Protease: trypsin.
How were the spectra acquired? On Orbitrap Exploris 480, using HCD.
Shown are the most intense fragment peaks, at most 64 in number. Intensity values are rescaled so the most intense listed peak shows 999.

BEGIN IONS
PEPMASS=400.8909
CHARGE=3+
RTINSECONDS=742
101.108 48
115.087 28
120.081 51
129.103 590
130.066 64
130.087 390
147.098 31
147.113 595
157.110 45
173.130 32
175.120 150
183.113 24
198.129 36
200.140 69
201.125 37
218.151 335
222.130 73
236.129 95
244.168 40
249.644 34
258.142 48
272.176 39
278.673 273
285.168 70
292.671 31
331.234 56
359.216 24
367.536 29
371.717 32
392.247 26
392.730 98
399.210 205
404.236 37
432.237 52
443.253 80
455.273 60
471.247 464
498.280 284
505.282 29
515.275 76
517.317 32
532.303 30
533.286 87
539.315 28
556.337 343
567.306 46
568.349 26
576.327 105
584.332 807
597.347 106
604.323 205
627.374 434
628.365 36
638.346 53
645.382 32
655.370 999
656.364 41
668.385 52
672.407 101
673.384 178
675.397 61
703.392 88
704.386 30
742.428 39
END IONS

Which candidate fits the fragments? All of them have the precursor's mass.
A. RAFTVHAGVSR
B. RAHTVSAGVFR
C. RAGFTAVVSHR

The answer is C, RAGFTAVVSHR.

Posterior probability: 90%
Interpreted peaks: 175.120 = y1 | 399.210 = y3 | 498.280 = y4 | 249.644 = y4^2 | 597.347 = y5 | 668.385 = y6 | 285.168 = b3 | 432.237 = b4 | 533.286 = b5 | 604.323 = b6 | 703.392 = b7 | 157.110 = y1-18 | 515.275 = b5-18 | 258.142 = b5-18^2 | 392.730 = b8-18^2 | 576.327 = a6 | 675.397 = a7 | 120.081 = immonium F